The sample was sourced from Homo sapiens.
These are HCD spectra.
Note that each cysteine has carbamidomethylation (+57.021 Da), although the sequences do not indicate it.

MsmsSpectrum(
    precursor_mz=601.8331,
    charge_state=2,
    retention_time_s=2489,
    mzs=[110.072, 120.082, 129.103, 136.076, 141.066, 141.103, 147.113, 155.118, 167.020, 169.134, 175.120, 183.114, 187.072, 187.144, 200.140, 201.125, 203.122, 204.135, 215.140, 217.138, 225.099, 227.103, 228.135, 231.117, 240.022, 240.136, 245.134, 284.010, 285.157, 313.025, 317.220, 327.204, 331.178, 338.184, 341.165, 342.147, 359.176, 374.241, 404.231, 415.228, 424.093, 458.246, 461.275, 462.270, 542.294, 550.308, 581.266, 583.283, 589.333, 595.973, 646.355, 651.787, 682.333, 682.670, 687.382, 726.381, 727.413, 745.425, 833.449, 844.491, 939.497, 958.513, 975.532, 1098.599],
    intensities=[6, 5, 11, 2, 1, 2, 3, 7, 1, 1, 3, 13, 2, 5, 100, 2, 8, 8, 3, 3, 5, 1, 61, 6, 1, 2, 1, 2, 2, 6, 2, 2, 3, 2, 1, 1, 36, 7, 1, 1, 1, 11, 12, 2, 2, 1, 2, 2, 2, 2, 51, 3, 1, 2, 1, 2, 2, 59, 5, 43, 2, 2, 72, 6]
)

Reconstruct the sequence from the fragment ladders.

The precursor at m/z 601.8331, charge 2+, has a neutral mass of 1201.652 Da.

The y series goes from the C-terminus, and its starting value is water plus a proton (19.018):
y1 147.113: +128.095 = K
y2 204.135: +57.022 = G
y3 317.220: +113.085 = L/I
y4 374.241: +57.021 = G
y5 461.275: +87.034 = S
y6 589.333: +128.058 = Q
y7 646.355: +57.022 = G
y8 745.425: +99.070 = V
y9 844.491: +99.066 = V
y10 975.532: +131.041 = M
Beyond the last y ion, up to the whole peptide (MH+): 227.13 = possibly A + R, or L/I + N, or Q + V

b series, reading in from the N-terminus, initial value a proton (1.007):
b2 228.135: +227.128 = possibly A + R, or L/I + N, or Q + V
b3 359.176: +131.041 = M
b4 458.246: +99.070 = V

That gives [gap 227.128]MVVGQSGLGK; these steps do not settle the rest. I and L are not distinguished.

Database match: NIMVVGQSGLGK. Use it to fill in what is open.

227.128 Da is NI, whose residues add up to 227.127.
Peptide mass: 1201.649 Da (calculated).

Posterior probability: 0.99
Peak identities: y1-H2O at 129.10, y1 at 147.11, a2 at 200.14, int(MV-CO) at 203.12, y2 at 204.14, int(IM-CO) at 217.14, b2 at 228.14, int(MV) at 231.12, int(IM) at 245.13, int(VGQ) at 285.16, y3 at 317.22, a3 at 331.18, b3-H2O at 341.17, b3-NH3 at 342.15, b3 at 359.18, y4 at 374.24, b4 at 458.25, y5 at 461.28, y6 at 589.33, y7 at 646.36, y8-H2O at 727.41, y8 at 745.43, y9 at 844.49, y10-NH3 at 958.51, y10 at 975.53